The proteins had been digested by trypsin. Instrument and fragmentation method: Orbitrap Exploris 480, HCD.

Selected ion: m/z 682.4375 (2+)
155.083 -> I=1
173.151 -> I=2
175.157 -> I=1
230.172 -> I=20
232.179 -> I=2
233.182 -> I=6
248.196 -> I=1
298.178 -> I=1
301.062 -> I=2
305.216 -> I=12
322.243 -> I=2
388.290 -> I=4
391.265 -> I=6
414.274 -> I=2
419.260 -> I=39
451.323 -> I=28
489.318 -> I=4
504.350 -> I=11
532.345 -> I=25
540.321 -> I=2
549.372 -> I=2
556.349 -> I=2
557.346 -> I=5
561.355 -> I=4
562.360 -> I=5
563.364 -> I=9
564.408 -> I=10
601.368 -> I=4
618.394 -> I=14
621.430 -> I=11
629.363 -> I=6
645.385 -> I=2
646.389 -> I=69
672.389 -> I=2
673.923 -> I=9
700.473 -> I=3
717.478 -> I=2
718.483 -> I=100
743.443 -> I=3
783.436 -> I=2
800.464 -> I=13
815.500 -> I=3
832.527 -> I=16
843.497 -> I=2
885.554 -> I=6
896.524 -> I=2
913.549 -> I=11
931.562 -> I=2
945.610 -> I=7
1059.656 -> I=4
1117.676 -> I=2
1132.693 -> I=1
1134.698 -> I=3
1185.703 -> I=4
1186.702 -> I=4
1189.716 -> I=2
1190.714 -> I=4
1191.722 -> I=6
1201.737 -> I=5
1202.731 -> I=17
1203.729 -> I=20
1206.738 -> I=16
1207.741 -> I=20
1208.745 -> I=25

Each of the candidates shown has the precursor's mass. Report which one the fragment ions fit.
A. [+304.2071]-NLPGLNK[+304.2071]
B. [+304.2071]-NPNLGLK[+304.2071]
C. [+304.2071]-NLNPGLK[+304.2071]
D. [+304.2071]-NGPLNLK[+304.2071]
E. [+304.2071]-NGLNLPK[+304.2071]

Answer: C

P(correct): 0.99
Matched peaks: y4 (718.483), b3 (646.389), b1 (419.260), y1 (451.323), b2 (532.345), y5 (832.527), a3 (618.394), b5 (800.464), whole tag (305.216), a2 (504.350), b6 (913.549), y3 (621.430), y2 (564.408), precursor-NH3^2 (673.923), y6 (945.610), a6 (885.554), a1 (391.265), b3-NH3 (629.363), y4-H2O (700.473), b4 (743.443), y5-NH3 (815.500), b6-NH3 (896.524), b5-NH3 (783.436), internal PG (155.083)